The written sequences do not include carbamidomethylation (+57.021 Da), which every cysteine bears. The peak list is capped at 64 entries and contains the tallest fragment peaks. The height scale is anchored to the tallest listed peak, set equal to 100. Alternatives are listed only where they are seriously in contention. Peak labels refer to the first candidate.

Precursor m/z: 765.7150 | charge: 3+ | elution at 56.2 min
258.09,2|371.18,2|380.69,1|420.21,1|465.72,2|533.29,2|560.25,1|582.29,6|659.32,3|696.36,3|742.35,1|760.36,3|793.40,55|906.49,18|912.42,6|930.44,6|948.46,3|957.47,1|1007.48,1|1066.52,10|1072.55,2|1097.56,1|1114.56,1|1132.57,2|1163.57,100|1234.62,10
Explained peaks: {"internal PC": 258.09, "internal PCL": 371.18, "y3": 420.21, "y4": 533.29, "b5": 560.25, "y9²⁺": 582.29, "b6": 659.32, "y5": 696.36, "b7-H2O": 742.35, "b7": 760.36, "y6": 793.40, "y7": 906.49, "b9-H2O": 930.44, "b9": 948.46, "y8": 1066.52, "b11-H2O": 1114.56, "b11": 1132.57, "y9": 1163.57, "y10": 1234.62}
Leading candidate: LTCGQVTSTLAPCLPYLMNR 99%
Modified residues: only the fixed ones; Theoretical neutral mass: 2294.1221 Da; Matched intensity: 94%; Cleavages seen: 12 of 19; Observed mass: 2294.123 Da; Order not fixed by the main ion series: L1-Q5, S8-T9, M18-R20

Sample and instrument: Enzymatic digestion was performed using trypsin. Which instrument? Q Exactive.